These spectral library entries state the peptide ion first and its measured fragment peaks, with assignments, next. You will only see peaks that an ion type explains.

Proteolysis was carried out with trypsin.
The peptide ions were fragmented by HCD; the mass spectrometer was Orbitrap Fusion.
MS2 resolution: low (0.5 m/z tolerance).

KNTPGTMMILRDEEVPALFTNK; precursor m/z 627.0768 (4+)
808.95 ... 100.0 [b14++]
395.87 ... 92.0 [y7++]
790.40 ... 72.2 [y7]
129.13 ... 63.0 [y1-H2O]
858.55 ... 52.4 [b15++]
791.35 ... 31.9 [y7 13C]
861.42 ... 29.5 [b8]
622.37 ... 28.2 [y5]
693.35 ... 27.2 [y6]
509.20 ... 25.4 [y4]
599.32 ... 15.7 [b6]
862.40 ... 15.6 [b8 13C]
744.36 ... 15.1 [b13++]
730.26 ... 14.6 [b7]
344.18 ... 12.7 [b3]
362.18 ... 12.4 [y3]
676.34 ... 12.1 [y6-NH3]
261.12 ... 11.5 [y2]
Reliability: near certain, 99%